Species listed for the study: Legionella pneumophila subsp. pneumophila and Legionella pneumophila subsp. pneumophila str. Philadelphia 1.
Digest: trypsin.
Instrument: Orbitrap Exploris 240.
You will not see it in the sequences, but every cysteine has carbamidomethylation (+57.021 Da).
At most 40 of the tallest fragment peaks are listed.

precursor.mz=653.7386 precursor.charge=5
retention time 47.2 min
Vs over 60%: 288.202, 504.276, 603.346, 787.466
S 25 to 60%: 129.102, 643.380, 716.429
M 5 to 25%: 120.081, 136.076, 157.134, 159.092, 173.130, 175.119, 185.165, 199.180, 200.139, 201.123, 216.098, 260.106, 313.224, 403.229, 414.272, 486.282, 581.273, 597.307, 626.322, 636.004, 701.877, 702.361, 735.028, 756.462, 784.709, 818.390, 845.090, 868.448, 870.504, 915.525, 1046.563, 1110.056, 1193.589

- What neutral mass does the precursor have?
  (m/z − 1.00728) × 5 = 3263.657 Da.

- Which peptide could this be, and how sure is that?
  AKLTTQINTSSQEFKNNQANMQALVTDLR - 0.99

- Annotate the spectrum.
  y1 at 175.119, y2 at 288.202, y3 at 403.229, y4 at 504.276, y5 at 603.346, y6 at 716.429, y7 at 787.466, y8 at 915.525, y9 at 1046.563, b2 at 200.139, b3 at 313.224, b4 at 414.272, b6 at 643.380, b7 at 756.462, b8 at 870.504, b9(2+) at 486.282, b19(3+) at 702.361, b20(2+) at 1110.056, internal VT-CO at 173.130, internal VT at 201.123, internal NT at 216.098, internal MQ at 260.106, imm. F at 120.081

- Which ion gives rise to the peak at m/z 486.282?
  The m/z 486.282 peak is b9(2+), meaning the first 9 residues (AKLTTQINT), charge 2+.